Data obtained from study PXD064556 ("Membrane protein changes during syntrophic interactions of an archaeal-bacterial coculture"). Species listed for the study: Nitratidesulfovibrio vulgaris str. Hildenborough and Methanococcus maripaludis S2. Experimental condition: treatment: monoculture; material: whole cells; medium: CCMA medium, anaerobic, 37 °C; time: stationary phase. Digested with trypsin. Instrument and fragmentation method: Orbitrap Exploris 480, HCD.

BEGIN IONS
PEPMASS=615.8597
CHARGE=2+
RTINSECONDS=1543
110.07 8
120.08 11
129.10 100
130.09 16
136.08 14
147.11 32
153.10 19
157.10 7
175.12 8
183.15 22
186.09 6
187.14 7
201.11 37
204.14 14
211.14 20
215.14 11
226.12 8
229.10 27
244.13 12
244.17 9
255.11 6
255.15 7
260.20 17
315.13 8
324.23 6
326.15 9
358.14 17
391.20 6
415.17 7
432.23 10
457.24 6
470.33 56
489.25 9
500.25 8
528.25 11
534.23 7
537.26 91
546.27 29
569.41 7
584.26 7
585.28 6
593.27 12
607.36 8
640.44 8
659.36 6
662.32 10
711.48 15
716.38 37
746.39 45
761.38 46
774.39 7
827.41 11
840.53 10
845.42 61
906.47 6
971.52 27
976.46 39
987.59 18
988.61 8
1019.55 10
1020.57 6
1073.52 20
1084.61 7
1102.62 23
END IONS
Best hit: KDFEAAVPLIK, high
Modified residues: none; Molecular formula: C58H95N13O16; Backbone bonds with an ion: 9 of 10; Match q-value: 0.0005; Protein: 5,10-methylenetetrahydromethanopterin reductase (mer, Q6M159); Organism: Methanococcus maripaludis; Neutral mass: 1229.705 Da; Peptide ends: one end was not made by the enzyme
Peak labels:
y_1	147.11
y_2	260.20
y_4	470.33
y_5	569.41
y_6	640.44
y_7	711.48
y_8	840.53
y_9	987.59
y_10	1102.62
b_2	244.13
b_3	391.20
b_6	662.32
b_7	761.38
b_9	971.52
b_10	1084.61
y_1-H2O	129.10
y_1-NH3	130.09
b_2-H2O	226.12
int(PLI)	324.23
imm. F	120.08